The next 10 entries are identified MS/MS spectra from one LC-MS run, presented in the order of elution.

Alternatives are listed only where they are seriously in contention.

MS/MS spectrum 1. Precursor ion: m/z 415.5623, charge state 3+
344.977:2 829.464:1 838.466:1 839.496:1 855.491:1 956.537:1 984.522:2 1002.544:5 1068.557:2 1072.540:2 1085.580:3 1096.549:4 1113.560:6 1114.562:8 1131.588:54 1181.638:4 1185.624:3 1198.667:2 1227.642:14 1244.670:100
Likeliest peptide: RERERKEEL
P(correct): 90%
Elemental formula: C50H89N19O18
Calculated mass: 1243.6633 Da
Measured neutral mass: 1243.665 Da
Peak identities:
838.466 → b6-NH3
855.491 → b6
956.537 → a7
984.522 → b7
1085.580 → a8
1096.549 → b8-NH3
1113.560 → b8
1114.562 → b8 iso1
1244.670 → parent

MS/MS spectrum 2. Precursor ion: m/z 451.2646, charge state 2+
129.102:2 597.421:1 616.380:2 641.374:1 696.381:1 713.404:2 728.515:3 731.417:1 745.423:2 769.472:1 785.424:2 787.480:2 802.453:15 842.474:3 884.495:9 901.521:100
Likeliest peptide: REVATRAV
P(correct): 90%
Elemental formula: C37H68N14O12
Calculated mass: 900.5141 Da
Measured neutral mass: 900.515 Da
Peak identities:
616.380 → y6
696.381 → b6-NH3
713.404 → b6
745.423 → y7
901.521 → parent

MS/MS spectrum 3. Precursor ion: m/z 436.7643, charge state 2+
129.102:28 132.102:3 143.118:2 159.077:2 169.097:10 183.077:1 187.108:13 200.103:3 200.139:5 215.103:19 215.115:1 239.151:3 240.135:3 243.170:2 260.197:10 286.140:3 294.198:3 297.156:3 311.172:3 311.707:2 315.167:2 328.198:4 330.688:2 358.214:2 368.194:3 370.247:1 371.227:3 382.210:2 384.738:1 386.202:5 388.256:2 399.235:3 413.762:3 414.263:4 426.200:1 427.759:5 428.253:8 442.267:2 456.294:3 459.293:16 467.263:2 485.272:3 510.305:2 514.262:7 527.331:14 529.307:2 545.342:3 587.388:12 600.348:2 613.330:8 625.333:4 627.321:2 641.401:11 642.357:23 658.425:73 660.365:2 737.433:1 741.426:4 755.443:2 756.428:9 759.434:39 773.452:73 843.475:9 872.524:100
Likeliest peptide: VDAKAQKL
P(correct): 99%
Elemental formula: C38H69N11O12
Calculated mass: 871.5127 Da
Measured neutral mass: 871.514 Da
Peak identities:
132.102 → y1
187.108 → a2
200.103 → internal AQ
200.139 → internal AK
215.103 → b2
243.170 → y2-NH3
260.197 → y2
286.140 → b3
294.198 → y5++
315.167 → internal DAK
328.198 → internal KAQ
370.247 → y3-H2O
371.227 → y3-NH3
386.202 → internal DAKA
388.256 → y3
399.235 → internal AKAQ
427.759 → parent-H2O++
428.253 → parent-NH3++
442.267 → y4-NH3
456.294 → internal KAQK
459.293 → y4
467.263 → b5-H2O
485.272 → b5
587.388 → y5
613.330 → b6
641.401 → y6-NH3
658.425 → y6
741.426 → b7
755.443 → y7-H2O
756.428 → y7-NH3
773.452 → y7
872.524 → parent

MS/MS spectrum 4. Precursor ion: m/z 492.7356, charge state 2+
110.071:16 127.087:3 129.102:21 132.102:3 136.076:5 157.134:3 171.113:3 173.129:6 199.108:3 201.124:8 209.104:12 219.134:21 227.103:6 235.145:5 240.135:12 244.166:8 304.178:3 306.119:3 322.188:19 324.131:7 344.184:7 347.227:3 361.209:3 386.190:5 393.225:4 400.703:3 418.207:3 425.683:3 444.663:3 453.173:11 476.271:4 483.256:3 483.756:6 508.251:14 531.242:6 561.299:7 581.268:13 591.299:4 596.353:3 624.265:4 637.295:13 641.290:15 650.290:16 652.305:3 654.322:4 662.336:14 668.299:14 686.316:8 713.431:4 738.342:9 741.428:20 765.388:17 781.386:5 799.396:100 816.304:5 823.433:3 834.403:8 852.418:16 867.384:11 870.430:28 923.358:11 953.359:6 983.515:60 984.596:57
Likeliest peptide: GPDKNEPEV
P(correct): 90%
Elemental formula: C41H65N11O17
Calculated mass: 983.4560 Da
Measured neutral mass: 983.457 Da
Peak identities:
127.087 → a2
344.184 → y3
425.683 → b8-NH3++
624.265 → b6-NH3
641.290 → b6
738.342 → b7
867.384 → b8
Probably co-isolated: LAHADEKSL, charge 2, m/z 492.26; its peaks: y1 132.102, y2 219.134, b3 322.188, y3 347.227, b4 393.225, y4 476.271, b5 508.251, y5 591.299, b6 637.295, y6 662.336, b7 765.388, y7 799.396, b8 852.418, y8 870.430

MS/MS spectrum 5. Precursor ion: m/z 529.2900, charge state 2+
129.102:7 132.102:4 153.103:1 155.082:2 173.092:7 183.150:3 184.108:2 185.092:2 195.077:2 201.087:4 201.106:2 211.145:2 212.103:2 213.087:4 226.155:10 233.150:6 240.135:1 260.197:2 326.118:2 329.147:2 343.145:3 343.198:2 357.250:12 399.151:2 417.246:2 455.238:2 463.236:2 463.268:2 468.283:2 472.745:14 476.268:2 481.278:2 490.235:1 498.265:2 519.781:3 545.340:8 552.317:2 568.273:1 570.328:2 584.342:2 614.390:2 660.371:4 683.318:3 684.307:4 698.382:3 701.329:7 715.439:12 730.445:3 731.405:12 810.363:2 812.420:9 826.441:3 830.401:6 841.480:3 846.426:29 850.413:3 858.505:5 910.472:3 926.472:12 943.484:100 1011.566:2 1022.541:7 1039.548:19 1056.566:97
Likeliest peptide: NPMTKEPKL
P(correct): 99%
Elemental formula: C46H80N12O14S
Calculated mass: 1056.5638 Da
Measured neutral mass: 1056.565 Da
Peak identities:
132.102 → y1
184.108 → a2
195.077 → b2-NH3
212.103 → b2
260.197 → y2
326.118 → b3-NH3
343.145 → b3
357.250 → y3
463.268 → y8-H2O++
468.283 → y4-H2O
614.390 → y5
683.318 → b6-H2O
684.307 → b6-NH3
701.329 → b6
715.439 → y6
926.472 → b8
Probably co-isolated: AEQKLQQTL, charge 2, m/z 529.79; its peaks: b2 201.087, y2 233.150, b3 329.147, b5 570.328, b6 698.382, y6 730.445, b7 826.441, y7 858.505

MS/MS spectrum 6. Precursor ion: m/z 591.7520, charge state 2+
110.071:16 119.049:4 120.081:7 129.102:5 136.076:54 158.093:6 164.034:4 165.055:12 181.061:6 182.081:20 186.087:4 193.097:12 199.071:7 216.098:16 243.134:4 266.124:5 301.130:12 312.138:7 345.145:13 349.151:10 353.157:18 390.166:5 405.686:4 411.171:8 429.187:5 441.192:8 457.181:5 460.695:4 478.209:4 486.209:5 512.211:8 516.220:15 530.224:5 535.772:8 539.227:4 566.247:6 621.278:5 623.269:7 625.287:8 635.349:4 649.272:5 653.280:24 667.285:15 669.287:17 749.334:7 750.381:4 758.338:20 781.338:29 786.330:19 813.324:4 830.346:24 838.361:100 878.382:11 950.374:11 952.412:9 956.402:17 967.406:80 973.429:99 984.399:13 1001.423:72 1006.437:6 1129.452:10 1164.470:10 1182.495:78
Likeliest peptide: SQHYHQGYY
P(correct): 99%
Elemental formula: C54H67N15O16
Calculated mass: 1181.4890 Da
Measured neutral mass: 1181.489 Da
Peak identities:
110.071 → Imm-H
136.076 → Imm-Y
158.093 → internal QG-CO
182.081 → y1
186.087 → internal QG
199.071 → b2-NH3
216.098 → b2
266.124 → internal QH
301.130 → internal HY
345.145 → y2
349.151 → internal QGY
353.157 → b3
411.171 → b7-NH3++
429.187 → internal QHY
486.209 → internal YHQG
512.211 → y4-H2O
516.220 → b4
530.224 → y4
566.247 → internal QHYH
625.287 → a5
653.280 → b5
667.285 → y5
781.338 → b6
813.324 → y6-NH3
830.346 → y6
838.361 → b7
950.374 → y7-NH3
967.406 → y7
973.429 → a8
984.399 → b8-NH3
1001.423 → b8
1182.495 → parent

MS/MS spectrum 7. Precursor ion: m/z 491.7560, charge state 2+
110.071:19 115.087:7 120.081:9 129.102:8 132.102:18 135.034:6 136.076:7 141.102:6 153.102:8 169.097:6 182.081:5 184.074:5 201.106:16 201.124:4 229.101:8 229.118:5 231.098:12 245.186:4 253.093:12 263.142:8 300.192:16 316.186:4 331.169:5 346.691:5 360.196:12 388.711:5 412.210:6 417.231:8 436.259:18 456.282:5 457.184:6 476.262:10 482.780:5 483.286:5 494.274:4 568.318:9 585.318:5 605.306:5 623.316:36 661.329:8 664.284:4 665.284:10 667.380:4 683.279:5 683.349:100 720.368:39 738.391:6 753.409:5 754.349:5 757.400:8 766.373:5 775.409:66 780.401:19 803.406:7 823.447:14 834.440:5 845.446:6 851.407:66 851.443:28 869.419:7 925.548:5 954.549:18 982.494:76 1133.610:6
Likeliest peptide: HDKIEPML
P(correct): 99%
Elemental formula: C43H71N11O13S
Calculated mass: 981.4954 Da
Measured neutral mass: 981.497 Da
Peak identities:
110.071 → Imm-H
132.102 → y1
253.093 → b2
263.142 → y2
360.196 → y3
476.262 → b4-H2O
494.274 → b4
605.306 → b5-H2O
623.316 → b5
720.368 → b6
845.446 → y7
851.407 → b7
Probably co-isolated: RPNSIDPAL, charge 2, m/z 491.77; its peaks: y3 300.192, b5 568.318, b6 683.349, b7 780.401, b8 851.443

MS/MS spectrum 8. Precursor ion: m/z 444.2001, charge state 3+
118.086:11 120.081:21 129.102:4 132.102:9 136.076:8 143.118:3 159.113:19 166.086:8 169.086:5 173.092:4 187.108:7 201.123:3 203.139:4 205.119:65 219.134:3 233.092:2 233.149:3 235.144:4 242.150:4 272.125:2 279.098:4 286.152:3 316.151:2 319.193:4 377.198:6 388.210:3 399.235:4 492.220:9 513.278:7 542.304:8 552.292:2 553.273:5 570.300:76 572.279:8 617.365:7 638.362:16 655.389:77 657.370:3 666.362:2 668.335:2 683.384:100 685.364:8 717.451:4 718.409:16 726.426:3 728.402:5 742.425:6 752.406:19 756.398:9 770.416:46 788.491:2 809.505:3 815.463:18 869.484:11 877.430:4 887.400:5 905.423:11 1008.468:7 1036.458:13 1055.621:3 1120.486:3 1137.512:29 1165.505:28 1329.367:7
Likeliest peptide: RYGDQREMEF
P(correct): 90%
Elemental formula: C56H83N17O19S
Calculated mass: 1329.5772 Da
Measured neutral mass: 1329.578 Da
Peak identities:
120.081 → Imm-F
136.076 → Imm-Y
166.086 → y1
492.220 → b4
877.430 → a7
905.423 → b7
1008.468 → a8
1036.458 → b8
1137.512 → a9
1165.505 → b9

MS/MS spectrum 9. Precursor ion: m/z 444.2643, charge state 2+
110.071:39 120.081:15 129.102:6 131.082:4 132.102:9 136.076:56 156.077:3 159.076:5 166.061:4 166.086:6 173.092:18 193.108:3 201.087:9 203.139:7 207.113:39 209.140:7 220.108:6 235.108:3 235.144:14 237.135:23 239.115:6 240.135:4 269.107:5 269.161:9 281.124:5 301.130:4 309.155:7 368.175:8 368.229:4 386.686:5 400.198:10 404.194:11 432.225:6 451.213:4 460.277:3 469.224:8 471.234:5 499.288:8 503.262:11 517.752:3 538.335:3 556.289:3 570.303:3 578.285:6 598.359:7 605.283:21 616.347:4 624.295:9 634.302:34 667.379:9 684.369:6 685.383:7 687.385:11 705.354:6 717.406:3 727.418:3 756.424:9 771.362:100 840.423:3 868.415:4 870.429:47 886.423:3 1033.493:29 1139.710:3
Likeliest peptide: KEAGLVSAL
P(correct): 90%
Elemental formula: C39H70N10O13
Calculated mass: 886.5124 Da
Measured neutral mass: 886.514 Da
Peak identities:
132.102 → y1
203.139 → y2
240.135 → b2-H2O
499.288 → b5
598.359 → b6
667.379 → b7-H2O
685.383 → b7
756.424 → b8

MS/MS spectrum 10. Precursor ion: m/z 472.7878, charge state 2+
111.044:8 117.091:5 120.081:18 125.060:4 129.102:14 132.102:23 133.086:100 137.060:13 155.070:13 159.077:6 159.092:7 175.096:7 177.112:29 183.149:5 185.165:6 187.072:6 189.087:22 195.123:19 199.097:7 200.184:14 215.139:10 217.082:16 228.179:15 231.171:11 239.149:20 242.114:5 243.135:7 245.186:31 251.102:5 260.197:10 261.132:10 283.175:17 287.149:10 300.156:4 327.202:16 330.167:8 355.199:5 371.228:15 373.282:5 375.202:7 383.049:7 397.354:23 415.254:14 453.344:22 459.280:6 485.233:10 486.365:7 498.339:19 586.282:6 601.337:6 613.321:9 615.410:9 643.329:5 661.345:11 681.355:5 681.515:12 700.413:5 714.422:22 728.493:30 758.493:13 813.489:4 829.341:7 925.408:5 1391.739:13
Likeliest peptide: SELELLKL
P(correct): 99%
Elemental formula: C43H77N9O14
Calculated mass: 943.5590 Da
Measured neutral mass: 943.561 Da
Peak identities:
132.102 → y1
189.087 → a2
217.082 → b2
260.197 → y2
330.167 → b3
373.282 → y3
486.365 → y4
615.410 → y5
728.493 → y6

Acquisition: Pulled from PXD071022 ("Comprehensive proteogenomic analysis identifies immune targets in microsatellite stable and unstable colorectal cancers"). Sample: Homo sapiens. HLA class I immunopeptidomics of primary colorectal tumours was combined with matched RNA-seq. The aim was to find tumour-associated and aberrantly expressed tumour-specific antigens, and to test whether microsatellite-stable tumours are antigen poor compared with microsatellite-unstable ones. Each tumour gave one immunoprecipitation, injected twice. Was there a digestion step? No, the peptides were measured without protease treatment. Spectra were acquired on Orbitrap Ascend.